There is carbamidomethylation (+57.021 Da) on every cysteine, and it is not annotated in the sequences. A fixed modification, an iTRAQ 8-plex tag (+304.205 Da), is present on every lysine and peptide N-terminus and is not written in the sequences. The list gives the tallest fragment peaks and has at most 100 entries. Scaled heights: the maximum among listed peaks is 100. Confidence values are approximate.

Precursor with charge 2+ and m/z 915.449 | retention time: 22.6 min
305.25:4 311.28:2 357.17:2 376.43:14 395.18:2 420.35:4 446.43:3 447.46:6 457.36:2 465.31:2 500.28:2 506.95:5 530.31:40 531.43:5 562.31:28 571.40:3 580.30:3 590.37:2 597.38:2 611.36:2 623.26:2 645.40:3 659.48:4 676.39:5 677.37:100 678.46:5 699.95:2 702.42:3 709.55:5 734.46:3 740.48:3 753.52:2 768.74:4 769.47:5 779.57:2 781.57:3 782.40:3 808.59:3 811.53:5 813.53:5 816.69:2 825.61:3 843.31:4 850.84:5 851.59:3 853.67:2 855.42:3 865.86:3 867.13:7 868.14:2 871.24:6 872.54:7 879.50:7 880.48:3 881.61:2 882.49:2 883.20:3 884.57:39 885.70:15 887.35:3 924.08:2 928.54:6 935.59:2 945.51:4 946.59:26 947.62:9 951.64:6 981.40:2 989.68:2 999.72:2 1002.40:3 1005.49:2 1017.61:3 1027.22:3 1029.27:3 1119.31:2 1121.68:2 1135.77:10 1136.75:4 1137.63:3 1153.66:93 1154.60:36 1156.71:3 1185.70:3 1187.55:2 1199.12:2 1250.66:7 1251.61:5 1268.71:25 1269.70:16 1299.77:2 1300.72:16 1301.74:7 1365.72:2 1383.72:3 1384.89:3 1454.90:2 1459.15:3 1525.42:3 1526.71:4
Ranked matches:
#1 AADN[Deamidated]GPDAPADGLANR 99%
Chemical formula: C68[13C]7H120N23[15N]O29
Theoretical neutral mass: 1828.8858 Da
Intensity explained: 70%
Cleavages seen: 9 of 15
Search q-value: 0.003
Measured neutral mass: 1828.883 Da
Order not fixed by the main ion series: P6-D7, P9-A10, G12-R16
Interpreted peaks:
| m/z | ion |
|---|---|
| 376.43 | b(1) |
| 447.46 | b(2) |
| 530.31 | y(5) |
| 531.43 | y(5) 13C |
| 562.31 | b(3) |
| 645.40 | y(6) |
| 659.48 | b(4)-H2O |
| 677.37 | b(4) |
| 678.46 | b(4) 13C |
| 734.46 | b(5) |
| 884.57 | y(9) |
| 885.70 | y(9) 13C |
| 928.54 | b(7)-H2O |
| 946.59 | b(7) |
| 947.62 | b(7) 13C |
| 1017.61 | b(8) |
| 1135.77 | y(12)-H2O |
| 1153.66 | y(12) |
| 1154.60 | y(12) 13C |
| 1185.70 | b(10) |
| 1250.66 | y(13)-H2O |
| 1268.71 | y(13) |
| 1269.70 | y(13) 13C |
| 1300.72 | b(11) |
| 1301.74 | b(11) 13C |
| 1365.72 | y(14)-H2O |
| 1383.72 | y(14) |
| 1384.89 | y(14) 13C |

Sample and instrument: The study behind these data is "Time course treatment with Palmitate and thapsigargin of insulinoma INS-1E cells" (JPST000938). The sample under study is from Rattus rattus. The sample: material: INS-1E insulinoma cells; strain: INS-1E. Digest: trypsin. Instrument: LTQ Orbitrap Velos (fragmentation by CID). Fragment masses are of low resolution, good to about 0.5 m/z.